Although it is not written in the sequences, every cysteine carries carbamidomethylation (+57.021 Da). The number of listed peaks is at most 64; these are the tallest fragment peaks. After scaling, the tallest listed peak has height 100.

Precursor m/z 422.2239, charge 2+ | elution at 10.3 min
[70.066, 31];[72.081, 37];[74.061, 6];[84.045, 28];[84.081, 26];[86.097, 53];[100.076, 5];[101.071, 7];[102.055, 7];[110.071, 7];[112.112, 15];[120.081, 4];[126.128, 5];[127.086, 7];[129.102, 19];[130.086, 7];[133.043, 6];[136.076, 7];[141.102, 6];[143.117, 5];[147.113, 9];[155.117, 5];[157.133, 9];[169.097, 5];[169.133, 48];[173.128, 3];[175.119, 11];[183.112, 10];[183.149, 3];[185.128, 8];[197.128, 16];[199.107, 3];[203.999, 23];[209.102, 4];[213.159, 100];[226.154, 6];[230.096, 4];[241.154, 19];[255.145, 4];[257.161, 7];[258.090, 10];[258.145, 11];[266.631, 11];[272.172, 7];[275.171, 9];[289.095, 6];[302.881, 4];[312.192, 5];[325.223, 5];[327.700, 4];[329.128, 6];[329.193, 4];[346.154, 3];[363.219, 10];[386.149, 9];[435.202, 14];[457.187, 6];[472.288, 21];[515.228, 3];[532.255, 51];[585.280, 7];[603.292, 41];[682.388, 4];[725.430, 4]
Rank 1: (+26)-TIAPCQK (prob. 0.60); else something else (prob. 0.40)
Precursor neutral mass: 842.433 Da
Fragment ions:
[70.066, 31] (imm P);[72.081, 37] (unknown);[74.061, 6] (imm T);[84.045, 28] (imm Q-NH3);[84.081, 26] (imm K-NH3);[86.097, 53] (imm L/I);[100.076, 5] (a1);[101.071, 7] (imm Q);[102.055, 7] (unknown);[110.071, 7] (unknown);[112.112, 15] (unknown);[120.081, 4] (unknown);[126.128, 5] (unknown);[127.086, 7] (unknown);[129.102, 19] (y1-H2O);[130.086, 7] (y1-NH3);[133.043, 6] (imm C(cam));[136.076, 7] (unknown);[141.102, 6] (int(AP-CO));[143.117, 5] (unknown);[147.113, 9] (y1);[155.117, 5] (unknown);[157.133, 9] (int(IA-CO));[169.097, 5] (int(AP));[169.133, 48] (unknown);[173.128, 3] (unknown);[175.119, 11] (unknown);[183.112, 10] (unknown);[183.149, 3] (unknown);[185.128, 8] (int(IA));[197.128, 16] (unknown);[199.107, 3] (unknown);[203.999, 23] (unknown);[209.102, 4] (unknown);[213.159, 100] (a2);[226.154, 6] (unknown);[230.096, 4] (int(PC-CO));[241.154, 19] (b2);[255.145, 4] (unknown);[257.161, 7] (y2-H2O);[258.090, 10] (int(PC));[258.145, 11] (y2-NH3);[266.631, 11] (y4++);[272.172, 7] (unknown);[275.171, 9] (y2);[289.095, 6] (int(CQ));[302.881, 4] (unknown);[312.192, 5] (b3);[325.223, 5] (unknown);[327.700, 4] (unknown);[329.128, 6] (int(APC));[329.193, 4] (unknown);[346.154, 3] (unknown);[363.219, 10] (unknown);[386.149, 9] (int(PCQ));[435.202, 14] (y3);[457.187, 6] (int(APCQ));[472.288, 21] (unknown);[515.228, 3] (y4-NH3);[532.255, 51] (y4);[585.280, 7] (unknown);[603.292, 41] (y5);[682.388, 4] (unknown);[725.430, 4] (unknown)

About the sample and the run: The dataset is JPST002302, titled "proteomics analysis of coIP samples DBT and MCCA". Source species: Mus musculus. Sample conditions: treatment: IgG control pull-down. The digest was prepared with trypsin. Fragmentation by HCD; spectra measured on Q Exactive.